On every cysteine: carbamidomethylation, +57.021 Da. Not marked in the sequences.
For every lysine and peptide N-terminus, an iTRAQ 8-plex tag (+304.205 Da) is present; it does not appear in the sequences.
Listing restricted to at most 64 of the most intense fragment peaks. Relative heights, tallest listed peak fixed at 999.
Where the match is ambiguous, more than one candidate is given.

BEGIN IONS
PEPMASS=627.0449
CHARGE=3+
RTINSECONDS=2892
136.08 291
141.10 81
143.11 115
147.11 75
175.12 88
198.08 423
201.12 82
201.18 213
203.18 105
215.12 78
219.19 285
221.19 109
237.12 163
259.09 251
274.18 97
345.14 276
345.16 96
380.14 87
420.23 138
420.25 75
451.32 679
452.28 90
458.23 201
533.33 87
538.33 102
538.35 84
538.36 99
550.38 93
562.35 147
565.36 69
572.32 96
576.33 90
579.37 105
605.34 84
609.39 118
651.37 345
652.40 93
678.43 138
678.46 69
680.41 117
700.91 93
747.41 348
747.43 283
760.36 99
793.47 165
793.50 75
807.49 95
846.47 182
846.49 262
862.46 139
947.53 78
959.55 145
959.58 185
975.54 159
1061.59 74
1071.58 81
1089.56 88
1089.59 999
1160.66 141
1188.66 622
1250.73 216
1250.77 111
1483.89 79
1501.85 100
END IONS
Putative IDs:
- DLVDVLLEVQK: high
Modified residues: only the fixed ones
Calculated monoisotopic mass: 1878.1287 Da
Precursor mass error: -8.4 ppm
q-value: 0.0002
Precursor neutral mass: 1878.113 Da
Residues the ladder does not order: D1-L2, V3-D4
Peaks accounted for:
451.32  y1
452.28  y5-NH3++
533.33  b2
562.35  y2-NH3
579.37  y2
678.43  y3
747.41  b4
807.49  y4
846.49  b5
959.58  b6

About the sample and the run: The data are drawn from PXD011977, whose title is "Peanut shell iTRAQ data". This sample is of Arachis hypogaea origin. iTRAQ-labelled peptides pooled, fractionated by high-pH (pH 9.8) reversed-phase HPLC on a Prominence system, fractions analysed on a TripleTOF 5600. The proteins were cleaved with trypsin. The instrument in this experiment was TripleTOF 5600.